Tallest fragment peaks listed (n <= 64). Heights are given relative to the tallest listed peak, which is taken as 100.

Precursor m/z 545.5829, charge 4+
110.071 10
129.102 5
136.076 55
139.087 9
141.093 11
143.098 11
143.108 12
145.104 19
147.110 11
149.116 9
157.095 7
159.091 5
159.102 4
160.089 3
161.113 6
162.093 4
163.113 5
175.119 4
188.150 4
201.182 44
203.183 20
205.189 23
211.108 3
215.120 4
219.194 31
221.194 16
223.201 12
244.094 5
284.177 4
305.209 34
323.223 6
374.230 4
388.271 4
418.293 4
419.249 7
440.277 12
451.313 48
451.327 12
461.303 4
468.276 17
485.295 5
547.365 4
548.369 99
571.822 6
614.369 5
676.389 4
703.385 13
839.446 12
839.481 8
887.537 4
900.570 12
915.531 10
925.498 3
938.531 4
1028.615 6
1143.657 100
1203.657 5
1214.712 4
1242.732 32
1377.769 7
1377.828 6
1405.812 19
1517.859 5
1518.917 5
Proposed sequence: [iTRAQ8plex]-YK[iTRAQ8plex]QDVYLLPK[iTRAQ8plex]
Confidence: confident, 99%
Modified residues: an iTRAQ 8-plex tag on the N-terminus, an iTRAQ 8-plex tag on K2 and an iTRAQ 8-plex tag on K10 | Elemental formula: C82[13C]21H167N22[15N]3O25 | Calculated monoisotopic mass: 2178.3181 Da | Intensity explained: 50% | Precursor neutral mass: 2178.302 Da
Peak annotations: Imm-Y (136.076), QD internal (244.094), cleaved tag (305.209), a1 (440.277), y1 (451.313), b1 (468.276), y2 (548.369), K[iTRAQ8plex]QD internal (676.389), b2 (900.570), b3 (1028.615), b4 (1143.657), b5 (1242.732), b6 (1405.812)

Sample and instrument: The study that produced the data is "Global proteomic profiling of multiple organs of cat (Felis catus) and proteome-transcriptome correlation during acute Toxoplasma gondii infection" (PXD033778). This one is from Felis catus. The sample: time: 7 days post-infection. Digestion: trypsin. Instrument for these spectra: TripleTOF 5600.